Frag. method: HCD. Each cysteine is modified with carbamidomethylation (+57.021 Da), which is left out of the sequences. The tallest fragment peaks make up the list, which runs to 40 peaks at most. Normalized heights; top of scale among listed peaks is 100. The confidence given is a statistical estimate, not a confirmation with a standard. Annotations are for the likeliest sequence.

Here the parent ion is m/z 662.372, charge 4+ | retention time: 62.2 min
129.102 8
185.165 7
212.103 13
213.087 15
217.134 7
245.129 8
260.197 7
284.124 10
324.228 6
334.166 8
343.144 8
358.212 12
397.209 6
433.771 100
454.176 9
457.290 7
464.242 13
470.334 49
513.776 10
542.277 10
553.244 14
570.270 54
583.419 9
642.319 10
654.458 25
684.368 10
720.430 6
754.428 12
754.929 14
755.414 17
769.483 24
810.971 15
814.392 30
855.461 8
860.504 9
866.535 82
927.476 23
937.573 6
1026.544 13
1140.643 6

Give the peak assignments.
y2+ 260.197, y4+ 470.334, y5+ 583.419, y6+ 654.458, y7+ 769.483, y8+ 866.535, y8++ 433.771, y9+ 937.573, y14++ 754.428, y15++ 810.971, y16++ 860.504, b2+ 212.103, b3+ 343.144, b6+ 570.270, b8+ 814.392, b9+ 927.476, b10+ 1026.544, b16++ 855.461, y1-H2O+ 129.102, b5-NH3+ 454.176, b6-NH3+ 553.244, a6+ 542.277, internal-PD 213.087, internal-PF-CO 217.134, internal-PF 245.129, internal-APD 284.124, internal-LPL 324.228, internal-PFL 358.212, internal-PDAL 397.209, y14++ M+1 754.929

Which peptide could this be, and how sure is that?
1) PNMAGVPFLVLANKQEAPDALPLLK (99%)